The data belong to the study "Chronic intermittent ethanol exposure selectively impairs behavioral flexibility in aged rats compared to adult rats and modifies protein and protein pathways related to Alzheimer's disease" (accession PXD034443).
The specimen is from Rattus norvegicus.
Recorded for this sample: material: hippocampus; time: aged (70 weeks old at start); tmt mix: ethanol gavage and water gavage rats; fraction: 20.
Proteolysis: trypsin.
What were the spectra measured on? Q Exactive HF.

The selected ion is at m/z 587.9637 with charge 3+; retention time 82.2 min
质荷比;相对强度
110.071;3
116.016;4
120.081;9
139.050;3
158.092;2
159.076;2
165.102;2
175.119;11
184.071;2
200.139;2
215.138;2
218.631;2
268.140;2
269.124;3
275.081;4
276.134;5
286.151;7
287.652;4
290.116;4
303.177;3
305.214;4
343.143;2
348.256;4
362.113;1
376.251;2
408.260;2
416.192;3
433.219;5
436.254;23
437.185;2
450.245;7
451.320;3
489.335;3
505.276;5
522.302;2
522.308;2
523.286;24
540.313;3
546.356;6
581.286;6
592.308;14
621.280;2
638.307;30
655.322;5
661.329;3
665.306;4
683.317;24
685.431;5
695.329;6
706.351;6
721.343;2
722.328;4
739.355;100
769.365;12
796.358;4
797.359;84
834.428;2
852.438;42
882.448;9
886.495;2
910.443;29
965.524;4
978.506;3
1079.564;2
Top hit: [TMTpro]-MSC[Carbamidomethyl]NLITGMFQR
Conf.: confident
Elemental formula: C68[13C]7H125N19[15N]2O21S3
Matched intensity: 83%
Neutral mass: 1760.869 Da
Cleavage: one end was not made by the enzyme
Annotation: 120.081 -> Imm-F, 158.092 -> y1-NH3, 159.076 -> TG internal, 175.119 -> y1, 215.138 -> IT internal, 275.081 -> C[Carbamidomethyl]N internal, 276.134 -> FQ internal, 286.151 -> y2-NH3, 290.116 -> TGM internal, 303.177 -> y2, 305.214 -> whole tag, 362.113 -> SC[Carbamidomethyl]N internal, 408.260 -> a1, 433.219 -> y3-NH3, 436.254 -> b1, 437.185 -> TGMF internal, 450.245 -> y3, 505.276 -> b2-H2O, 523.286 -> b2, 581.286 -> y4, 621.280 -> y5-NH3, 638.307 -> y5, 655.322 -> a3, 665.306 -> b3-H2O, 683.317 -> b3, 721.343 -> y6-H2O, 722.328 -> y6-NH3, 739.355 -> y6, 769.365 -> a4, 797.359 -> b4, 834.428 -> y7-H2O, 852.438 -> y7, 882.448 -> a5, 910.443 -> b5, 965.524 -> y8, 1079.564 -> y9